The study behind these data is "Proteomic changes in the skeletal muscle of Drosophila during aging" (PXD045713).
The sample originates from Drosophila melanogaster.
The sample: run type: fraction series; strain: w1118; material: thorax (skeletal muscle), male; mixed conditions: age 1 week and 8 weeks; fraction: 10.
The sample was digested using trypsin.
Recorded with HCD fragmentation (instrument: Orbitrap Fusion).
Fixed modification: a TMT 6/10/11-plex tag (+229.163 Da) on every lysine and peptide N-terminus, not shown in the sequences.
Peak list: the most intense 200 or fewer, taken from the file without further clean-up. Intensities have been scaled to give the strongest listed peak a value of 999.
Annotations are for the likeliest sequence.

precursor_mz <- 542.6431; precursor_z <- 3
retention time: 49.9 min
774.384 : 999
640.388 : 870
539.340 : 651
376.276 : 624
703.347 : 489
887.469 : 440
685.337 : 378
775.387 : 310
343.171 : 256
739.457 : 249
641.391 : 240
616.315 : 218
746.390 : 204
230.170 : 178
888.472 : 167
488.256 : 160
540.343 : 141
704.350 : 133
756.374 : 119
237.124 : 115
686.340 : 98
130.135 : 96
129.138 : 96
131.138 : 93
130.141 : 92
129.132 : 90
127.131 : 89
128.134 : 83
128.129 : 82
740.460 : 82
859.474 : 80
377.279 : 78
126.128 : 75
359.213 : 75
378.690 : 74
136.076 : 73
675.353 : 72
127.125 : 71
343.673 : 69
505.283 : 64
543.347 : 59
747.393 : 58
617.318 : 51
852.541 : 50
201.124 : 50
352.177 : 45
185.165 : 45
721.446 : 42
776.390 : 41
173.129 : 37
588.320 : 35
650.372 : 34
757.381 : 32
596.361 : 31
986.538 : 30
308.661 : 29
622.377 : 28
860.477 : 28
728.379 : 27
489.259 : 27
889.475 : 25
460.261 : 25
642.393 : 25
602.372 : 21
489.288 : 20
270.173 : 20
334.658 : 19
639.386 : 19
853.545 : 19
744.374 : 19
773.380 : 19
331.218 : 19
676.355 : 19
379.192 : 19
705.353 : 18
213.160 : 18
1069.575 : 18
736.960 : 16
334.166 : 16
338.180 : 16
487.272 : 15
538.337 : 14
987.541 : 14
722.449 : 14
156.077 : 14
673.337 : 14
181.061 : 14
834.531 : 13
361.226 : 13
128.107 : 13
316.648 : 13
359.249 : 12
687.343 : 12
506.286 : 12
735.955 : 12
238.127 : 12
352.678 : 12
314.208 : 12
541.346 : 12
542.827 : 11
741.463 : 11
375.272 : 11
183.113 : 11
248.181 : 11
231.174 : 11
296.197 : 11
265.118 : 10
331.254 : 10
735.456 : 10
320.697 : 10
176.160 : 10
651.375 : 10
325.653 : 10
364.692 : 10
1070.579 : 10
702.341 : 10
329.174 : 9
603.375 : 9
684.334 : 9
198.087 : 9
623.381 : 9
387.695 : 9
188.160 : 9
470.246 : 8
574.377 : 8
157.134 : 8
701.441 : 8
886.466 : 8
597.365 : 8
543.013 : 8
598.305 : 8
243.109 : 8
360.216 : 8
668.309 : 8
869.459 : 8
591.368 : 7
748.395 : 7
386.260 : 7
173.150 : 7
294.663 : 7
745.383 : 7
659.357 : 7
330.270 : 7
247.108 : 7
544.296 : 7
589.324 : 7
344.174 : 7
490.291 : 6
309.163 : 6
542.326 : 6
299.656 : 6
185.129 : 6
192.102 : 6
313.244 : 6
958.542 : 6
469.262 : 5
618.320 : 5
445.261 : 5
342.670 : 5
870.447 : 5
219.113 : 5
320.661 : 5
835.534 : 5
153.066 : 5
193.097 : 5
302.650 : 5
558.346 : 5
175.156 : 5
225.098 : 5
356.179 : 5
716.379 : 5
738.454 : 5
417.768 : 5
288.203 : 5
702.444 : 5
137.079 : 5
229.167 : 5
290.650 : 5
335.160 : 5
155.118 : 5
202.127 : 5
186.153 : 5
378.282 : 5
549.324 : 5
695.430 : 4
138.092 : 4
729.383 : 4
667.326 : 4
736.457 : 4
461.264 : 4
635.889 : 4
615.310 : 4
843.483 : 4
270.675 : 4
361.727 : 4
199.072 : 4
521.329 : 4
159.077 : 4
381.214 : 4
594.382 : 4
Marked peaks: 376.276: y1+ | 539.340: y2+ | 270.173: y2++ | 640.388: y3+ | 320.697: y3++ | 739.457: y4+ | 852.541: y5+ | 359.213: b1+ | 488.256: b2+ | 616.315: b3+ | 703.347: b4+ | 774.384: b5+ | 887.469: b6+ | 986.538: b7+ | 359.249: y1-NH3+ | 521.329: y2-H2O+ | 622.377: y3-H2O+ | 721.446: y4-H2O+ | 361.226: y4-H2O++ | 834.531: y5-H2O+ | 417.768: y5-H2O++ | 470.246: b2-H2O+ | 598.305: b3-H2O+ | 685.337: b4-H2O+ | 756.374: b5-H2O+ | 869.459: b6-H2O+ | 870.447: b6-NH3+ | 1069.575: b8-H2O+ | 331.218: a1+ | 460.261: a2+ | 588.320: a3+ | 675.353: a4+ | 746.390: a5+ | 859.474: a6+ | 958.542: a7+ | 157.134: internal AL-CO | 159.077: internal SA | 173.129: internal VT-CO | 183.113: internal VT-H2O | 185.129: internal AL | 185.165: internal LV-CO | 201.124: internal VT | 213.160: internal LV | 237.124: internal TY-CO | 247.108: internal TY-H2O | 265.118: internal TY | 296.197: internal LVT-H2O | 314.208: internal LVT | 136.076: Imm-Y | 230.170: cleaved tag | 126.128: tag reporter | 127.125: tag reporter | 127.131: tag reporter | 128.129: tag reporter | 128.134: tag reporter | 129.132: tag reporter | 129.138: tag reporter | 130.135: tag reporter | 130.141: tag reporter | 131.138: tag reporter | 137.079: Imm-Y 13C | 202.127: internal VT 13C | 231.174: cleaved tag 13C | 238.127: internal TY-CO 13C | 270.675: y2++ 13C | 360.216: b1+ 13C | 361.727: y4-H2O++ 13C | 377.279: y1+ 13C | 378.282: y1+ 13C2 | 461.264: a2+ 13C | 489.259: b2+ 13C | 540.343: y2+ 13C | 541.346: y2+ 13C2 | 589.324: a3+ 13C | 617.318: b3+ 13C | 618.320: b3+ 13C2 | 623.381: y3-H2O+ 13C | 641.391: y3+ 13C | 642.393: y3+ 13C2 | 676.355: a4+ 13C | 686.340: b4-H2O+ 13C | 687.343: b4-H2O+ 13C2 | 704.350: b4+ 13C | 705.353: b4+ 13C2 | 722.449: y4-H2O+ 13C | 740.460: y4+ 13C | 741.463: y4+ 13C2 | 747.393: a5+ 13C | 748.395: a5+ 13C2 | 757.381: b5-H2O+ 13C | 775.387: b5+ 13C | 776.390: b5+ 13C2 | 835.534: y5-H2O+ 13C | 853.545: y5+ 13C | 860.477: a6+ 13C | 888.472: b6+ 13C | 889.475: b6+ 13C2 | 987.541: b7+ 13C | 1070.579: b8-H2O+ 13C
Sequence: EEQSALVTYK
Assignment confidence: high
PTMs: only the fixed ones; Elemental formula: C67[13C]8H122N14[15N]2O23; Explained intensity: 86%; Protein match: Probable sodium/potassium/calcium exchanger CG1090 (CG1090, Q9VN12); Species: Drosophila melanogaster